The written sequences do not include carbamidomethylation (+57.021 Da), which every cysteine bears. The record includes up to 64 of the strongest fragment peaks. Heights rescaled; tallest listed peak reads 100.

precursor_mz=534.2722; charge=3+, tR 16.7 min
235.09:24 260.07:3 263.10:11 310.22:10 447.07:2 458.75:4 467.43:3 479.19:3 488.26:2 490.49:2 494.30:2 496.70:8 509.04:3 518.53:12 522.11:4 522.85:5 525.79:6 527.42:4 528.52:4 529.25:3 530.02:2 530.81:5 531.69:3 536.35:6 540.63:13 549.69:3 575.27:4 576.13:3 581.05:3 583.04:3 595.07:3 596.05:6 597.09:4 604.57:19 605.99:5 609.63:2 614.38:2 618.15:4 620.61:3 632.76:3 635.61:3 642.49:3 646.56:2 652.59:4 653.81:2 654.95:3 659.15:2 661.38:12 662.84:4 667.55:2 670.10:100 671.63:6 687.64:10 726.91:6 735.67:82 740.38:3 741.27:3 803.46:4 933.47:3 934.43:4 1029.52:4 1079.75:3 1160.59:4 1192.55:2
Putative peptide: MMMQSGRKDILYK
Match confidence: very strong, 99%
Modified residues: none
Calculated mass: 1599.7935 Da
Precursor error: +0.8 ppm
Share of listed intensity explained: 59%
Backbone bonds with an ion: 6 of 12
Precursor neutral mass: 1599.795 Da
Annotation: 235.09 a2, 263.10 b2, 310.22 y2, 518.53 y4-H2O, 522.11 b4, 536.35 y4, 540.63 y9++, 604.57 y10++, 646.56 b11++, 670.10 y11++, 735.67 y12++, 1079.75 y9

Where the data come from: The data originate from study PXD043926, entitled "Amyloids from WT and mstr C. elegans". The specimen is from Caenorhabditis elegans. Experimental condition: strain: N2; genotype: wild type; material: whole worms; time: young adult; extract: amyloid enrichment (water-recovered, NaCl-precipitated insoluble fraction). Proteolysis: trypsin. Precursors were fragmented using HCD; instrument: Orbitrap Fusion Lumos. Fragments were measured at unit resolution, so match them within 0.5 m/z.